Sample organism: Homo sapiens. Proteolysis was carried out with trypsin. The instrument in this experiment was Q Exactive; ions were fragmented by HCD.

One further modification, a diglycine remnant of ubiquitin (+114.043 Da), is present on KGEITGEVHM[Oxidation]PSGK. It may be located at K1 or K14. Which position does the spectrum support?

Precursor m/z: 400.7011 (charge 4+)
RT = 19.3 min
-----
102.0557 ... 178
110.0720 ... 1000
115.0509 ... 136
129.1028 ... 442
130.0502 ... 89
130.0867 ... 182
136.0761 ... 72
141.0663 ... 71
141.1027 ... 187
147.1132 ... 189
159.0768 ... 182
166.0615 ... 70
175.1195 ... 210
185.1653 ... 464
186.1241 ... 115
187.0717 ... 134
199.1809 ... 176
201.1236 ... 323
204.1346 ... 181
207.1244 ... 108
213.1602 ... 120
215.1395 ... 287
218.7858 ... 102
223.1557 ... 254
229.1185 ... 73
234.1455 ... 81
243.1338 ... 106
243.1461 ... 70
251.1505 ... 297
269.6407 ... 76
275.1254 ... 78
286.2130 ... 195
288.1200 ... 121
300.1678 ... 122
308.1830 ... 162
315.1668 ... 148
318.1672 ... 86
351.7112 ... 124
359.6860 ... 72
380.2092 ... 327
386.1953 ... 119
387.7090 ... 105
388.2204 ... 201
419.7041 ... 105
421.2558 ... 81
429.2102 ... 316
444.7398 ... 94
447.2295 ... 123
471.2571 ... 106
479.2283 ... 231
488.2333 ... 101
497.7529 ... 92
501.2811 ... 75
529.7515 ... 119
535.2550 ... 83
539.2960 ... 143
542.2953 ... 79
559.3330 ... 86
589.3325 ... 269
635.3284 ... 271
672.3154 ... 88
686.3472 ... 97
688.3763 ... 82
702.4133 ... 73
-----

K[GG]GEITGEVHM[Oxidation]PSGK, with K1 as the site. y1+ at 147.1132, y4+ at 388.2204 and y9++ at 479.2283 can be explained by K1 but not by K14.

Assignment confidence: 0.99
Peak annotations:
| m/z | ion |
|---|---|
| 102.0557 | imm(E) |
| 110.0720 | imm(H) |
| 129.1028 | y1-H2O+ |
| 130.0867 | y1-NH3+ |
| 147.1132 | y1+ |
| 186.1241 | y2-H2O+ |
| 204.1346 | y2+ |
| 288.1200 | int(TGE) |
| 300.1678 | b2+ |
| 386.1953 | y7++ |
| 388.2204 | y4+ |
| 429.2102 | b3+ |
| 447.2295 | y9-CH4SO++ |
| 471.2571 | y5-CH4SO+ |
| 479.2283 | y9++ |
| 497.7529 | y10-CH4SO++ |
| 529.7515 | y10++ |
| 535.2550 | y5+ |
| 542.2953 | b4+ |
| 672.3154 | y6+ |